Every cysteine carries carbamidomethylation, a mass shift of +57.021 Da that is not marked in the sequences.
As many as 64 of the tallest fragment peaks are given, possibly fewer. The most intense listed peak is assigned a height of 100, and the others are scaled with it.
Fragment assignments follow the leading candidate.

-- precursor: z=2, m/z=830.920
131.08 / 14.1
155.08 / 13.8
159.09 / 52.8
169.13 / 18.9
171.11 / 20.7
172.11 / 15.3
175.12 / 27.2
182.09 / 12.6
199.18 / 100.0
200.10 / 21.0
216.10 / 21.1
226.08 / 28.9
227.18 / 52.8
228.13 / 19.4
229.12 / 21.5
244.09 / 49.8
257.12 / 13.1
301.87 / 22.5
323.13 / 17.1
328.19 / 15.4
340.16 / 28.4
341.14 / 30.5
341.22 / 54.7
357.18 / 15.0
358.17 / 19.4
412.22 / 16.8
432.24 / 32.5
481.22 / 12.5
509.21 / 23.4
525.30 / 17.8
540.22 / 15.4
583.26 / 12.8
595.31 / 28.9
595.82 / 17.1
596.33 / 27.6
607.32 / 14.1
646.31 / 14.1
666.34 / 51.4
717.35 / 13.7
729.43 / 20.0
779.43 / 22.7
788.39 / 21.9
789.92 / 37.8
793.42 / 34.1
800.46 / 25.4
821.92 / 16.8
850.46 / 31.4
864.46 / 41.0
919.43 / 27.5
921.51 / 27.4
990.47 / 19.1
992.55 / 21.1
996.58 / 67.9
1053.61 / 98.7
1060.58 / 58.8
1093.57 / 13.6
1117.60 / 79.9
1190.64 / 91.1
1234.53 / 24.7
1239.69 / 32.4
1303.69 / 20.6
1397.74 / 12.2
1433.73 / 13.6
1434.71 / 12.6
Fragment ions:
- y1 +R, 175.12
- y5, 607.32
- y7 +SV, 793.42
- y8 +A, 864.46
- y10 +PV, 1060.58
- y11 +G, 1117.60
- y12 +W, 1303.69
- b2 +QA, 200.10
- b3 +G, 257.12
- b4 +T, 358.17
- y7-CH4SO, 729.43
- y10-CH4SO, 996.58
- y11-CH4SO, 1053.61
- y12-CH4SO, 1239.69
- b2-H2O, 182.09
- b4-H2O, 340.16
- b4-NH3, 341.14
- b6-H2O, 583.26
- a2, 172.11
- prec-H2O++, 821.92
- int PVASVA, 525.30
- immonium W, 159.09
Peptide: QAGTWGPVASVAM[+15.9949]ITR
Estimated confidence: highly likely
Molecular formula: C72H117N21O22S; Calculated monoisotopic mass: 1659.8403 Da; Matched intensity: 39%; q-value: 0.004; Order not fixed by the main ion series: Q1-A2, P7-V8, S10-V11, A12-T15

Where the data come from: Proteins were subjected to digestion with trypsin. MS/MS on Q Exactive, fragmentation by HCD.